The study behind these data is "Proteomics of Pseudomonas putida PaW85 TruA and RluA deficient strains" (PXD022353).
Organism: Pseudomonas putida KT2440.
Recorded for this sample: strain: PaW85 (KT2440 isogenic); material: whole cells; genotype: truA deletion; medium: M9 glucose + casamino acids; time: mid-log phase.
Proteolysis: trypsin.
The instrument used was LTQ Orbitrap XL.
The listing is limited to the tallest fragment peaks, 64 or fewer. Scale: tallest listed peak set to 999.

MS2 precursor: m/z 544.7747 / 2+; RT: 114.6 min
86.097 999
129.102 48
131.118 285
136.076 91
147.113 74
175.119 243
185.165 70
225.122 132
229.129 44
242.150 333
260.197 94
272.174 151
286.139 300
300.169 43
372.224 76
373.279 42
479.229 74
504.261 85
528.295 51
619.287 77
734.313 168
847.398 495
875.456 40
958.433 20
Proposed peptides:
  LQLDDMTPR - 0.99
Modifications: none | Theoretical neutral mass: 1087.5332 Da | Mass error: +1.5 ppm | Bonds covered: 6 of 8 | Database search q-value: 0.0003 | Protein match: DNA mismatch repair protein MutS (mutS, Q88ME7) | Species: Pseudomonas putida | Observed mass: 1087.535 Da | Order not shown by the fragments: L1-Q2, M6-T7
Fragment ions:
mz,ion
175.119,y1
272.174,y2
504.261,y4
619.287,y5
734.313,y6
847.398,y7
242.150,b2
958.433,y8-NH3
479.229,y8-H2O++
225.122,b2-NH3
86.097,imm. L/I